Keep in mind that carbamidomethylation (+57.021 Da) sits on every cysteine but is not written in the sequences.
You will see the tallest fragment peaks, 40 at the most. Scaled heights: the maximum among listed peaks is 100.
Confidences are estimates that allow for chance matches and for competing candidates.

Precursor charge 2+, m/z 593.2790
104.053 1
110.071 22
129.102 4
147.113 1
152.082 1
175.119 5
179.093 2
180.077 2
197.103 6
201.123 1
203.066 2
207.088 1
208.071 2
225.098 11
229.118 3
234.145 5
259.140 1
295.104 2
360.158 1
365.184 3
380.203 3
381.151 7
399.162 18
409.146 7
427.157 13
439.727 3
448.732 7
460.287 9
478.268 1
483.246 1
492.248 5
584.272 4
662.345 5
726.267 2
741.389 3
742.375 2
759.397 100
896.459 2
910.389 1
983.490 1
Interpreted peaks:
110.071: imm. H
175.119: y1
197.103: internal SH-CO
203.066: b2
207.088: internal SH-H2O
225.098: internal SH
259.140: y2-NH3
380.203: y7++
399.162: a4
409.146: b4-H2O
427.157: b4
439.727: y8-H2O++
448.732: y8++
460.287: y4
483.246: y9-H2O++
492.248: y9++
584.272: parent-H2O++
662.345: y6
726.267: b7
741.389: y7-H2O
742.375: y7-NH3
759.397: y7
896.459: y8
910.389: b9
983.490: y9
Shortlist: {"SDSHPSDALTR": "high"}
PTMs: none; Calculated mass: 1184.5422 Da; Precursor error: +1.1 ppm; Share of listed intensity explained: 86%; Measured neutral mass: 1184.543 Da

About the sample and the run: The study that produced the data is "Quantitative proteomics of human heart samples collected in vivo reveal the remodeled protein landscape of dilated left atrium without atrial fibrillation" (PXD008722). The sample originates from Homo sapiens. Digestion was done with trypsin. Instrument used: Q Exactive. Fragmentation used: HCD.